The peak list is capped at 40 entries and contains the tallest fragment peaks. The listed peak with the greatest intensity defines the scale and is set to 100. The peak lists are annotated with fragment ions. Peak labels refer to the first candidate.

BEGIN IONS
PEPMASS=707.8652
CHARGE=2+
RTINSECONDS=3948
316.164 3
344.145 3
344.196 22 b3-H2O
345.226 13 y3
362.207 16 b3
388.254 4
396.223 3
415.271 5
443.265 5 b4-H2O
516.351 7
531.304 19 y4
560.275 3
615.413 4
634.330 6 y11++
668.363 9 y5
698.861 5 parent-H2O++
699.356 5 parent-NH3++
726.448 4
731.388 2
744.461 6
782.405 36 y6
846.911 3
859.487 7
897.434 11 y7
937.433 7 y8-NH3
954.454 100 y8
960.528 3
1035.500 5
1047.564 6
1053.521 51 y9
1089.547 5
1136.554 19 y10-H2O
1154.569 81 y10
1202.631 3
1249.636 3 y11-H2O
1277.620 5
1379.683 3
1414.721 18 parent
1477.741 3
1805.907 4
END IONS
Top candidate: FLTVGDNHWGLR [99%]
Modifications: none | Chemical formula: C65H95N19O17 | Precursor mass error: +0.4 ppm | Matched intensity: 83% | Bond coverage: 9 of 11 | Protein: Probable DNA-directed RNA polymerase subunit delta (rpoE, A0A0B6AMA4) | Location: 70-81 | Precursor neutral mass: 1413.716 Da

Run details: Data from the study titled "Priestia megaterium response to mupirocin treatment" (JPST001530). Biological source: Priestia megaterium NBRC 15308 = ATCC 14581. Experimental condition: strain: NBRC 15308 (ATCC 14581). Proteins were cut into peptides with trypsin. Instrument used: Q Exactive.